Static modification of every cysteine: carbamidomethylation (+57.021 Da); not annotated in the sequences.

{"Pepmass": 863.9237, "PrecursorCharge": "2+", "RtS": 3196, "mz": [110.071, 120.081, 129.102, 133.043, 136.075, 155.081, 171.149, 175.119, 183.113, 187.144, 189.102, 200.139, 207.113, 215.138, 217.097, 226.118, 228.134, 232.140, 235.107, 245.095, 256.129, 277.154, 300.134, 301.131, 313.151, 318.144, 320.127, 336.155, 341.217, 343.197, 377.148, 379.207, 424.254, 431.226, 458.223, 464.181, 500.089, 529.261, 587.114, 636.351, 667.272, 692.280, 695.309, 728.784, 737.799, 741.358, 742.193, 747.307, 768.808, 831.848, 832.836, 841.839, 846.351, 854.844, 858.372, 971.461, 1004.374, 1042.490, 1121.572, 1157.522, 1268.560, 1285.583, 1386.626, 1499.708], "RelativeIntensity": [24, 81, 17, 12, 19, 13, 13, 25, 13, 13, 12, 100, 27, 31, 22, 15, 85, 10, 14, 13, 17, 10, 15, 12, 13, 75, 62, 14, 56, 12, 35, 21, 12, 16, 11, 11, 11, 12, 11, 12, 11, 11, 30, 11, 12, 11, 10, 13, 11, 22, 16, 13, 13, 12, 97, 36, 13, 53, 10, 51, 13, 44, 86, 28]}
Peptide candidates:
1. NLLTQDAIYSNDFGR, probability 99%
Modifications: none; Elemental formula: C75H115N21O26; Calculated monoisotopic mass: 1725.8322 Da; Mass error: +0.4 ppm; Intensity explained: 60%; Backbone bonds with an ion: 11 of 14; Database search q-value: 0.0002; Measured neutral mass: 1725.833 Da; Stretches of unproven order: N1-L2, S10-D12
Labelled peaks: a2 = 200.139 | y7 = 858.372 | y12 = 1386.626 | b2 = 228.134 | immonium F = 120.081 | b3 = 341.217 | y9 = 1042.490 | y10 = 1157.522 | y11 = 1285.583 | y8 = 971.461 | internal NDF = 377.148 | internal LT = 215.138 | y6 = 695.309 | y13 = 1499.708 | y1 = 175.119 | y3 = 379.207 | immonium Y = 136.075 | internal LT-CO = 187.144 | y11-NH3 = 1268.560 | internal LTQ = 343.197 | b4-H2O = 424.254 | y13-H2O^2 = 741.358 | internal LTQD = 458.223 | internal IY = 277.154 | y2 = 232.140

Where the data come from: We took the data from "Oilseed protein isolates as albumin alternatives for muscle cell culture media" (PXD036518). The sample: organism: Brassica napus; material: rapeseed protein isolate; extract: alkaline extraction, acid precipitation, soluble at pH 7.2, ultrafiltration 3 kDa. Proteins were subjected to digestion with trypsin. Spectra were acquired by HCD fragmentation; the instrument was Orbitrap Exploris 480.